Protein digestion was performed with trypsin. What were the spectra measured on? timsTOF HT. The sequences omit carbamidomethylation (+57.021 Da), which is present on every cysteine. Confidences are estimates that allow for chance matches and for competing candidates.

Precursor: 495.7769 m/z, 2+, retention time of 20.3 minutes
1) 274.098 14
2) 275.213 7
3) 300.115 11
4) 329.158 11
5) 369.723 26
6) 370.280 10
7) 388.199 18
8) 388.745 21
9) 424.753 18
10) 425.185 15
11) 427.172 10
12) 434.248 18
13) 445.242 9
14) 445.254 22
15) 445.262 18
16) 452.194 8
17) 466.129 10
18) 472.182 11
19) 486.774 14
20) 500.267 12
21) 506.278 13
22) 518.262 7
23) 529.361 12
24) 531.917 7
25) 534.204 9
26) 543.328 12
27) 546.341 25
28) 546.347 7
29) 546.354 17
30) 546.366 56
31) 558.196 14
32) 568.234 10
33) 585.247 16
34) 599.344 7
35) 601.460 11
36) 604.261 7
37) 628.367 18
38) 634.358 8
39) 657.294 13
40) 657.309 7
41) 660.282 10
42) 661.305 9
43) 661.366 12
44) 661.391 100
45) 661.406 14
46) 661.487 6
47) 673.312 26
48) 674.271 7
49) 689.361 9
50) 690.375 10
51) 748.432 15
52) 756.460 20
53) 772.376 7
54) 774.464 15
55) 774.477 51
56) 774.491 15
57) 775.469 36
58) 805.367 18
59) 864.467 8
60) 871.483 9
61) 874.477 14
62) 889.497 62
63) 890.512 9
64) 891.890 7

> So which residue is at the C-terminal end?
K, that is, lysine.

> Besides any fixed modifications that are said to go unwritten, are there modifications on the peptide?
No modifications to list.

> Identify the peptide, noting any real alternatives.
TDLDTGLKK - 99%

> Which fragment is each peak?
275.213 (y2), 445.254 (y8++), 486.774 (p-H2O++), 546.366 (y5), 585.247 (b6-H2O), 661.391 (y6), 756.460 (y7-H2O), 774.477 (y7), 871.483 (y8-H2O), 889.497 (y8)

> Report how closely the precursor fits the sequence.
The calculated value is m/z 495.7769, and the resulting error is -0.1 ppm.